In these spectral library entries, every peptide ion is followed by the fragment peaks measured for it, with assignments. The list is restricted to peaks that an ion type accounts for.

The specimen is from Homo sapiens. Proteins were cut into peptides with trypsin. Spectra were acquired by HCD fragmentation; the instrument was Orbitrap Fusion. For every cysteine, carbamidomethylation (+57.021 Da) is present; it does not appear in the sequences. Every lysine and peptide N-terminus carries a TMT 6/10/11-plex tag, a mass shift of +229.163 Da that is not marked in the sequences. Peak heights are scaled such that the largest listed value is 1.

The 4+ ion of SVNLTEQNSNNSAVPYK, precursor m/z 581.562
636.390 : 1.00 <y3>
376.275 : 0.63 <y1>
530.312 : 0.51 <b3>
539.338 : 0.46 <y2>
230.170 : 0.40 <intact tag>
643.396 : 0.36 <b4>
318.699 : 0.32 <y3++>
136.075 : 0.26 <imm Y>
873.481 : 0.22 <b6>
744.444 : 0.22 <b5>
416.271 : 0.15 <b2>
1001.544 : 0.12 <b7>
202.082 : 0.11 <internal NS>
184.071 : 0.08 <internal NS-H2O>
726.432 : 0.07 <b5-H2O>
317.201 : 0.06 <b1>
1115.588 : 0.06 <b8>
735.451 : 0.06 <y4>
298.114 : 0.05 <internal NSN-H2O>
1202.619 : 0.04 <b9>
855.476 : 0.04 <b6-H2O>
316.125 : 0.04 <internal NSN>
229.094 : 0.03 <internal NN>
ID confidence: 0.99

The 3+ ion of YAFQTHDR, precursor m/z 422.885
120.080 : 1.00 <imm F>
464.270 : 0.68 <b2>
175.119 : 0.48 <y1>
393.232 : 0.45 <b1>
230.170 : 0.40 <intact tag>
611.337 : 0.21 <b3>
528.253 : 0.18 <y4>
427.206 : 0.17 <y3>
436.275 : 0.15 <a2>
365.236 : 0.13 <a1>
214.106 : 0.13 <y3++>
290.146 : 0.12 <y2>
639.283 : 0.12 <y5-NH3>
136.075 : 0.10 <imm Y>
158.093 : 0.10 <y1-NH3>
583.342 : 0.08 <a3>
239.113 : 0.08 <internal TH>
253.093 : 0.06 <internal HD>
739.392 : 0.05 <b4>
656.315 : 0.04 <y5>
410.177 : 0.04 <y3-NH3>
354.141 : 0.03 <internal THD>
264.628 : 0.03 <y4++>
273.120 : 0.03 <y2-NH3>
711.403 : 0.03 <a4>
ID confidence: 0.99

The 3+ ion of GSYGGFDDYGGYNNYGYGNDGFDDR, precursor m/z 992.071
136.075 : 1.00 <imm Y>
1028.449 : 0.52 <b8>
290.145 : 0.34 <y2>
609.259 : 0.31 <y5>
175.118 : 0.26 <y1>
1115.436 : 0.25 <y10>
120.080 : 0.20 <imm F>
651.328 : 0.19 <b5>
895.350 : 0.19 <y8>
1305.554 : 0.16 <b11>
913.422 : 0.16 <b7>
278.112 : 0.11 <internal YN>
537.284 : 0.10 <b3>
1191.507 : 0.10 <b9>
1248.534 : 0.09 <b10>
193.096 : 0.08 <internal YG-CO>
594.307 : 0.08 <b4>
374.223 : 0.08 <b2>
1278.506 : 0.07 <y11>
230.169 : 0.07 <intact tag>
770.406 : 0.07 <a6>
1058.410 : 0.07 <y9>
798.397 : 0.06 <b6>
221.092 : 0.06 <internal YG>
509.289 : 0.05 <a3>
724.288 : 0.05 <y6>
229.092 : 0.05 <internal NN>
392.154 : 0.04 <internal YNN>
405.174 : 0.04 <y3>
250.118 : 0.04 <internal YN-CO>
1163.519 : 0.03 <a9>
287.191 : 0.03 <b1>
1098.413 : 0.03 <y10-NH3>
273.119 : 0.03 <y2-NH3>
1468.615 : 0.03 <b12>
1440.617 : 0.03 <a12>
878.330 : 0.03 <y8-NH3>
388.146 : 0.03 <y3-NH3>
158.092 : 0.03 <y1-NH3>
1287.539 : 0.03 <b11-H2O>
838.331 : 0.03 <y7>
205.097 : 0.03 <internal GF>
346.229 : 0.02 <a2>
177.102 : 0.02 <internal GF-CO>
435.151 : 0.02 <internal GFDD>
378.131 : 0.02 <internal FDD>
320.124 : 0.02 <internal GFD>
623.332 : 0.02 <a5>
ID confidence: 0.99